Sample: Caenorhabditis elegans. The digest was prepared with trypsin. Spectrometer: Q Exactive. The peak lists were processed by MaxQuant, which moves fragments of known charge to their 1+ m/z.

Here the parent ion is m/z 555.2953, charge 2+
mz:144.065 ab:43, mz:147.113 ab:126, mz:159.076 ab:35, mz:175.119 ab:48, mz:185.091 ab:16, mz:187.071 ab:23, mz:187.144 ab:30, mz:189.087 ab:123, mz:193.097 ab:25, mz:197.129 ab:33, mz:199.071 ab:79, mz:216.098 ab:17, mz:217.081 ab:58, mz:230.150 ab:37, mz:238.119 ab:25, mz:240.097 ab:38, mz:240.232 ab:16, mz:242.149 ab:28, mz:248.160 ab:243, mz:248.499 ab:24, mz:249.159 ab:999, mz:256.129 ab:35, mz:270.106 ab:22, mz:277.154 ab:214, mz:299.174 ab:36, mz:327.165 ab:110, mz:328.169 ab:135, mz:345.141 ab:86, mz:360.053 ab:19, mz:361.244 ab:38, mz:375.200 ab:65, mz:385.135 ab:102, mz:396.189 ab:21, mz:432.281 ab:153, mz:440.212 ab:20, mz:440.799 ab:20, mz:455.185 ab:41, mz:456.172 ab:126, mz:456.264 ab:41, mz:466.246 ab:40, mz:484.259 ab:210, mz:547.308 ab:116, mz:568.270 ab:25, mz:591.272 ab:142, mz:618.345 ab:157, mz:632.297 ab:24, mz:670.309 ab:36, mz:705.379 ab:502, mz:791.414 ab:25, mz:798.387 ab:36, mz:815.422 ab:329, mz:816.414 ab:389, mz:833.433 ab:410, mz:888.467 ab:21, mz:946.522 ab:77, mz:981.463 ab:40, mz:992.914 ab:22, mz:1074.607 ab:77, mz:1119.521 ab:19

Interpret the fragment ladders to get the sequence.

The neutral mass is 1108.576 Da for the 2+ precursor at m/z 555.2953.

Stepping through the y ions from the C-terminus, beginning from water plus a proton (19.018):
y1 147.113: +128.095 = K
y2 248.160: +101.047 = T
y3 361.244: +113.084 = L/I
y4 432.281: +71.037 = A
y5 547.308: +115.027 = D
y6 618.345: +71.037 = A
y7 705.379: +87.034 = S
y8 833.433: +128.054 = Q
y9 946.522: +113.089 = L/I
The gap from the last y ion to the whole peptide (MH+) is 163.06, which corresponds to Y

Match: YLQSADAITK, calculated mass 1108.576 Da. These steps cannot tell L from I.

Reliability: confident
Peak assignments: 147.11 is y1; 248.16 is y2; 361.24 is y3; 432.28 is y4; 547.31 is y5; 618.35 is y6; 705.38 is y7; 833.43 is y8; 946.52 is y9; 277.15 is b2; 230.15 is y2-H2O; 815.42 is y8-H2O; 816.41 is y8-NH3; 249.16 is a2; 159.08 is int SA; 187.07 is int AD; 216.10 is int QS; 242.15 is int LQ; 345.14 is int SADA